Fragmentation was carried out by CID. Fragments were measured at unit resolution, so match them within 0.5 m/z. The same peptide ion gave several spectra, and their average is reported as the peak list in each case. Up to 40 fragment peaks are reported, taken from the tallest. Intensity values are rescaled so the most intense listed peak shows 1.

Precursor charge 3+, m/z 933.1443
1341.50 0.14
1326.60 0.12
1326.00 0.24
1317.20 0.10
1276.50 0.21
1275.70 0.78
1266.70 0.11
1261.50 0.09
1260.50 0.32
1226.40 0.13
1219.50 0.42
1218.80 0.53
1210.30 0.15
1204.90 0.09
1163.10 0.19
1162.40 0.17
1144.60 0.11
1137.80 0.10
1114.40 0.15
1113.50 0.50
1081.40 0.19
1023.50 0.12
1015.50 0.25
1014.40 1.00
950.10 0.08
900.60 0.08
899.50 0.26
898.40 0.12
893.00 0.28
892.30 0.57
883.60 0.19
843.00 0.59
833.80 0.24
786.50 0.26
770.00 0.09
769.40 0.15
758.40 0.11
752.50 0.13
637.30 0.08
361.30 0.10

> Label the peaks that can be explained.
361.30 -> y(3) | 637.30 -> y(5) | 752.50 -> y(6) | 899.50 -> y(7) | 1014.40 -> y(8) | 1113.50 -> y(9) | 1226.40 -> y(10) | 1341.50 -> y(11) | 1260.50 -> b(11) | 786.50 -> b(14) 2+ | 843.00 -> b(15) 2+ | 892.30 -> b(16) 2+ | 950.10 -> b(17) 2+ | 1023.50 -> b(18) 2+ | 1081.40 -> b(19) 2+ | 1162.40 -> b(20) 2+ | 1218.80 -> b(21) 2+ | 1275.70 -> b(22) 2+ | 1326.00 -> b(23) 2+ | 898.40 -> b(8)-H2O | 833.80 -> b(15)-H2O 2+ | 1266.70 -> b(22)-H2O 2+ | 1317.20 -> b(23)-H2O 2+ | 769.40 -> y(13) 2+ or b(7)-H2O | 883.60 -> b(16)-H2O 2+ or y(15) 2+ | 900.60 -> y(7) M+1 | 1015.50 -> y(8) M+1 | 1114.40 -> y(9) M+1 | 1261.50 -> b(11) M+1

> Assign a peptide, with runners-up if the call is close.
VTWLADTEDKTPVDLVDFDYLITK
Assignment confidence: very strong, 99%
Alternatives: none